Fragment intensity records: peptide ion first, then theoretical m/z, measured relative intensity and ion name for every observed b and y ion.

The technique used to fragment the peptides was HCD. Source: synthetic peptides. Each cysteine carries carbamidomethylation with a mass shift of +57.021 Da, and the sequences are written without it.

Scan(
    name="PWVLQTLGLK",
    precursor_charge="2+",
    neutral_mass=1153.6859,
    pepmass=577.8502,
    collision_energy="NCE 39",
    peakList={
    284.139: (999, "b2"),
    147.113: (635, "y1"),
    871.561: (437, "y8"),
    772.493: (436, "y7"),
    317.218: (356, "y3"),
    531.350: (280, "y5"),
    430.302: (242, "y4"),
    383.208: (223, "b3"),
    1057.641: (187, "y9"),
    260.197: (186, "y2"),
    659.409: (156, "y6"),
    496.292: (110, "b4")
}
)

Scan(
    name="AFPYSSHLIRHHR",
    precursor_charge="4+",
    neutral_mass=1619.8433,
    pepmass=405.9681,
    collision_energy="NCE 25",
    peakList={
    468.253: (999, "y11³⁺"),
    571.818: (730, "y9²⁺"),
    653.350: (699, "y10²⁺"),
    435.902: (157, "y10³⁺"),
    219.113: (115, "b2"),
    528.302: (66, "y8²⁺"),
    175.119: (61, "y1"),
    416.257: (50, "y6²⁺"),
    517.276: (33, "y12³⁺"),
    484.786: (26, "y7²⁺"),
    381.548: (18, "y9³⁺"),
    359.715: (17, "y5²⁺"),
    449.237: (12, "y3")
}
)

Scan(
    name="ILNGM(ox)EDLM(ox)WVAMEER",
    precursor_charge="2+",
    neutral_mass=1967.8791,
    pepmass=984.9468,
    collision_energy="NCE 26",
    peakList={
    635.282: (999, "y5"),
    920.429: (397, "y7"),
    564.245: (384, "y4"),
    433.204: (372, "y3"),
    871.863: (251, "y14²⁺"),
    1067.465: (234, "y8"),
    734.350: (203, "y6"),
    1295.576: (203, "y10"),
    227.175: (130, "b2"),
    304.162: (121, "y2"),
    1180.549: (105, "y9"),
    341.218: (103, "b3"),
    814.841: (93, "y13²⁺"),
    1334.612: (84, "b11"),
    789.345: (80, "b7"),
    175.119: (73, "y1")
}
)

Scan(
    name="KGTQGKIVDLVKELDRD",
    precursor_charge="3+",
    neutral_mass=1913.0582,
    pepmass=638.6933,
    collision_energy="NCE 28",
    peakList={
    775.394: (999, "y6"),
    647.299: (972, "y5"),
    893.489: (714, "y16²⁺"),
    134.045: (689, "y1"),
    600.346: (505, "b6"),
    601.325: (424, "y10²⁺"),
    927.526: (379, "b9"),
    494.277: (373, "y8²⁺"),
    874.463: (354, "y7"),
    290.146: (314, "y2"),
    520.809: (314, "b10²⁺"),
    388.201: (303, "y6²⁺"),
    570.343: (301, "b11²⁺"),
    518.257: (297, "y4"),
    464.267: (294, "b9²⁺"),
    750.425: (290, "y13²⁺"),
    634.390: (262, "b12²⁺"),
    437.735: (236, "y7²⁺"),
    698.912: (206, "b13²⁺"),
    551.791: (188, "y9²⁺"),
    406.753: (156, "b8²⁺")
}
)

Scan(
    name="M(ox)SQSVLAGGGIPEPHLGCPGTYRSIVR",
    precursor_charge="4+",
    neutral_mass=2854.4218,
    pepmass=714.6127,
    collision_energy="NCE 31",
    peakList={
    919.970: (999, "y16²⁺"),
    613.649: (470, "y16³⁺"),
    806.922: (391, "y14²⁺"),
    538.284: (380, "y14³⁺"),
    363.133: (275, "b3"),
    708.365: (142, "y20³⁺"),
    235.075: (142, "b2"),
    633.325: (132, "y11²⁺"),
    732.044: (121, "y21³⁺"),
    1062.044: (120, "y20²⁺"),
    689.867: (109, "y12²⁺"),
    1097.563: (98, "y21²⁺"),
    450.165: (91, "b4"),
    769.739: (75, "y22³⁺"),
    175.119: (71, "y1"),
    505.933: (56, "y13³⁺"),
    549.234: (51, "b5"),
    758.396: (46, "y13²⁺"),
    651.344: (44, "y17³⁺"),
    662.318: (42, "b6"),
    871.444: (38, "y15²⁺"),
    733.355: (35, "b7"),
    689.358: (35, "y19³⁺"),
    1033.534: (34, "y19²⁺"),
    904.419: (33, "b10"),
    904.427: (33, "b18²⁺"),
    1154.105: (31, "y22²⁺"),
    670.351: (26, "y18³⁺"),
    524.799: (23, "y9²⁺"),
    1005.023: (22, "y18²⁺"),
    976.512: (20, "y17²⁺"),
    790.376: (19, "b8"),
    581.298: (14, "y15³⁺"),
    847.398: (12, "b9"),
    1017.503: (12, "b11"),
    604.814: (11, "y10²⁺"),
    802.762: (9, "y23³⁺"),
    1203.639: (7, "y23²⁺"),
    474.303: (5, "y4")
}
)

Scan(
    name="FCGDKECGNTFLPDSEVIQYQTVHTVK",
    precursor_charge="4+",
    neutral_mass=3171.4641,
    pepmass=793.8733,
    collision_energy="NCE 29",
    peakList={
    872.449: (999, "y15²⁺"),
    975.526: (410, "y8"),
    1103.584: (371, "y9"),
    484.288: (304, "y4"),
    308.106: (276, "b2"),
    1216.668: (267, "y10"),
    928.991: (245, "y16²⁺"),
    581.969: (228, "y15³⁺"),
    585.221: (221, "b10²⁺"),
    812.462: (193, "y7"),
    684.404: (186, "y6"),
    347.229: (156, "y3"),
    147.113: (154, "y1"),
    766.409: (144, "y13²⁺"),
    583.356: (95, "y5"),
    1169.435: (88, "b10"),
    1429.588: (84, "b12"),
    1316.503: (72, "b11"),
    1068.387: (68, "b9"),
    658.755: (61, "b11²⁺"),
    1315.737: (60, "y11"),
    534.697: (60, "b9²⁺"),
    823.923: (58, "y14²⁺"),
    246.181: (55, "y2"),
    737.292: (51, "b6"),
    1002.525: (45, "y17²⁺"),
    897.323: (40, "b7"),
    480.155: (40, "b4"),
    608.250: (39, "b5"),
    365.128: (36, "b3"),
    715.297: (35, "b12²⁺"),
    608.838: (33, "y10²⁺"),
    722.893: (30, "y12²⁺"),
    488.267: (29, "y8²⁺"),
    619.663: (28, "y16³⁺")
}
)

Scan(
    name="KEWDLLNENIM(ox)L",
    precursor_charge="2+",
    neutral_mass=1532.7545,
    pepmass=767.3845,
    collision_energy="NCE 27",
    peakList={
    279.137: (999, "y2"),
    1255.632: (674, "b10"),
    1142.548: (521, "b9"),
    785.419: (416, "b6"),
    628.320: (242, "b10²⁺"),
    672.335: (221, "b5"),
    1028.505: (209, "b8"),
    571.777: (193, "b9²⁺"),
    392.221: (175, "y3"),
    559.251: (127, "b4"),
    701.837: (125, "b11²⁺"),
    899.462: (123, "b7"),
    749.350: (120, "y6"),
    444.224: (89, "b3"),
    514.756: (63, "b8²⁺"),
    862.434: (62, "y7"),
    506.264: (52, "y4"),
    1402.667: (47, "b11"),
    635.307: (38, "y5"),
    258.145: (31, "b2"),
    132.102: (20, "y1"),
    975.518: (16, "y8")
}
)

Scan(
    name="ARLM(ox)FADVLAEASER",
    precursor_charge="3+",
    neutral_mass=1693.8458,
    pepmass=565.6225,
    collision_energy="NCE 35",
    peakList={
    662.310: (999, "y6"),
    821.397: (702, "b7"),
    462.231: (663, "y4"),
    591.273: (651, "y5"),
    920.466: (419, "b8"),
    775.394: (292, "y7"),
    175.119: (271, "y1"),
    391.194: (257, "y3"),
    411.202: (186, "b7²⁺"),
    488.265: (131, "b4"),
    635.333: (118, "b5"),
    460.737: (92, "b8²⁺"),
    353.689: (90, "b6²⁺"),
    706.370: (68, "b6"),
    1033.550: (62, "b9"),
    989.490: (46, "y9"),
    318.170: (44, "b5²⁺"),
    244.636: (31, "b4²⁺"),
    228.146: (26, "b2"),
    388.201: (24, "y7²⁺"),
    874.463: (24, "y8"),
    437.735: (21, "y8²⁺"),
    341.230: (18, "b3"),
    1104.587: (16, "b10"),
    331.659: (15, "y6²⁺"),
    517.279: (14, "b9²⁺"),
    196.100: (11, "y3²⁺"),
    552.797: (7, "b10²⁺"),
    231.619: (4, "y4²⁺"),
    296.140: (3, "y5²⁺"),
    617.318: (2, "b11²⁺")
}
)

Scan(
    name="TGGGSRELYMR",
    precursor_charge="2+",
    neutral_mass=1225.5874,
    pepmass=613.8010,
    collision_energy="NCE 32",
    peakList={
    175.119: (999, "y1"),
    1052.483: (484, "b10"),
    921.442: (384, "b9"),
    582.307: (289, "y4"),
    563.277: (265, "y10²⁺"),
    711.349: (223, "y5"),
    469.223: (196, "y3"),
    758.379: (194, "b8"),
    159.076: (192, "b2"),
    645.295: (172, "b7"),
    306.159: (111, "y2"),
    516.253: (86, "b6"),
    534.766: (86, "y9²⁺"),
    216.098: (61, "b3"),
    526.745: (40, "b10²⁺"),
    273.119: (34, "b4")
}
)

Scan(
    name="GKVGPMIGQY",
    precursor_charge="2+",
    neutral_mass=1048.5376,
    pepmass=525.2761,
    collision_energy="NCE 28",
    peakList={
    182.081: (999, "y1"),
    683.391: (959, "b7"),
    868.471: (632, "b9"),
    186.124: (501, "b2"),
    570.307: (355, "b6"),
    740.412: (256, "b8"),
    285.192: (213, "b3"),
    342.214: (213, "b4"),
    708.339: (213, "y6"),
    367.161: (171, "y3"),
    864.428: (155, "y8"),
    765.360: (122, "y7"),
    480.245: (109, "y4"),
    310.140: (107, "y2"),
    434.739: (53, "b9²⁺"),
    370.710: (32, "b8²⁺"),
    439.266: (28, "b5"),
    611.286: (16, "y5"),
    285.657: (11, "b6²⁺")
}
)

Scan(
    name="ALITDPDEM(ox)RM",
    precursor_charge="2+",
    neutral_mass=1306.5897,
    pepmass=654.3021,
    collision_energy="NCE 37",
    peakList={
    794.317: (999, "y6"),
    185.128: (678, "b2"),
    1010.392: (247, "y8"),
    582.237: (202, "y4"),
    397.662: (184, "y6²⁺"),
    909.344: (141, "y7"),
    453.195: (113, "y3"),
    298.213: (100, "b3"),
    697.264: (89, "y5"),
    1123.476: (48, "y9"),
    399.260: (40, "b4"),
    306.159: (18, "y2")
}
)